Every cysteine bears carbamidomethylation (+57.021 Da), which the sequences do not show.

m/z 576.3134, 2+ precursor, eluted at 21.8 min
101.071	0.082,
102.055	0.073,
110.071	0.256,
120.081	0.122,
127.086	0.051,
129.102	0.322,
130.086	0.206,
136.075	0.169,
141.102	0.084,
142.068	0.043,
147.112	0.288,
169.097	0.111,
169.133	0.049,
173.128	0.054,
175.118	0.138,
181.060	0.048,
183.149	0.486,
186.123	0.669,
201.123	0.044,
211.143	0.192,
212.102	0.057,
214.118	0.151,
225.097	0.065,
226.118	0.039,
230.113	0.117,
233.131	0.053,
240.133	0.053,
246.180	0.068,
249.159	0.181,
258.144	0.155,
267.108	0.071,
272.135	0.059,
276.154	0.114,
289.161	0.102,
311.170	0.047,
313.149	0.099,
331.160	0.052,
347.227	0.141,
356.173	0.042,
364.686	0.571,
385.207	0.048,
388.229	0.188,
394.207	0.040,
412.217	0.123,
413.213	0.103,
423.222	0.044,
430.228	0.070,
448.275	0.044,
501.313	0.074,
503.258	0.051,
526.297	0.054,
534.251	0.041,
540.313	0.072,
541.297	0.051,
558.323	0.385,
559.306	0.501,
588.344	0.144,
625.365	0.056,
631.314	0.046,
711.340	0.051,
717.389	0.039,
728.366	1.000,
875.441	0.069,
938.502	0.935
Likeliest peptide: NVPIPQEQAR [confident, 99%]
Bonds covered: 6 of 9 | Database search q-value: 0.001 | Neutral mass: 1150.612 Da | Residues the ladder does not order: N1-V2, E7-A9
Labelled peaks: 101.071 [imm(Q)]; 102.055 [imm(E)]; 175.118 [y1]; 186.123 [a2]; 214.118 [b2]; 311.170 [b3]; 356.173 [y6-NH3^2+]; 364.686 [y6^2+]; 503.258 [y4]; 631.314 [y5]; 711.340 [y6-NH3]; 728.366 [y6]; 938.502 [y8]

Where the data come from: For digestion, trypsin was used. Instrument of acquisition: Q Exactive HF-X.